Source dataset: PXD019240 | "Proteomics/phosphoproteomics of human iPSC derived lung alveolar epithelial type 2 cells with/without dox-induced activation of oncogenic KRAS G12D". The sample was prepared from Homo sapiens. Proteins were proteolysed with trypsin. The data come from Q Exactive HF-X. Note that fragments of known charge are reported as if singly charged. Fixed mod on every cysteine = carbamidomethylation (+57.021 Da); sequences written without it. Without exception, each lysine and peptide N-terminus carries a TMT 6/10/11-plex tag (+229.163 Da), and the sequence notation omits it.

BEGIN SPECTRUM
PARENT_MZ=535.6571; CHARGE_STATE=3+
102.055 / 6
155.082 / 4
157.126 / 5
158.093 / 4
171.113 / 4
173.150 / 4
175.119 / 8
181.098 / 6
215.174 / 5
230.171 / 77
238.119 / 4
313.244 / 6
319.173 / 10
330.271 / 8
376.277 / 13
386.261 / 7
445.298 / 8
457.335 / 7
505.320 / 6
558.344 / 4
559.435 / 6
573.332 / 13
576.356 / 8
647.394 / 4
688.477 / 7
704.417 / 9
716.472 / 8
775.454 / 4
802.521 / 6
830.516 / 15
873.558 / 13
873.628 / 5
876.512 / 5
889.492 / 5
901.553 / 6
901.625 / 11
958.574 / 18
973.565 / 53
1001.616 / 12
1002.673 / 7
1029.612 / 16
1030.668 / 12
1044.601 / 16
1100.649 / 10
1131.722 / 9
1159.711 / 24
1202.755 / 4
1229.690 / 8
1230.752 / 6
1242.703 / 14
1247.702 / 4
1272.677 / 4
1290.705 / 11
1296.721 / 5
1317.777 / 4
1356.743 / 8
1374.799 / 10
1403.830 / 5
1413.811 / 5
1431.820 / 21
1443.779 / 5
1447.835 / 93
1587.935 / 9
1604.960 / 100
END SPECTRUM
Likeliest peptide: KENAGAAEK 99%
Elemental formula: C61[13C]12H124N15[15N]3O21
Monoisotopic mass: 1603.9502 Da
Precursor mass error: -0.5 ppm
Bond coverage: 7 of 8
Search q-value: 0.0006
Residues the ladder does not order: K1-E2
Fragment ions: 1604.960 = precursor, 230.171 = tag ion, 958.574 = b5, 1029.612 = b6, 830.516 = b3, 376.277 = y1, 873.558 = a4, 1001.616 = a6, 1100.649 = b7, 704.417 = y5, 716.472 = b2, 576.356 = y3, 1229.690 = b8, 688.477 = a2, 559.435 = a1, 802.521 = a3, 102.055 = immonium E, 901.553 = b4, 505.320 = y2, 889.492 = y7, 775.454 = y6, 647.394 = y4, 558.344 = y3-H2O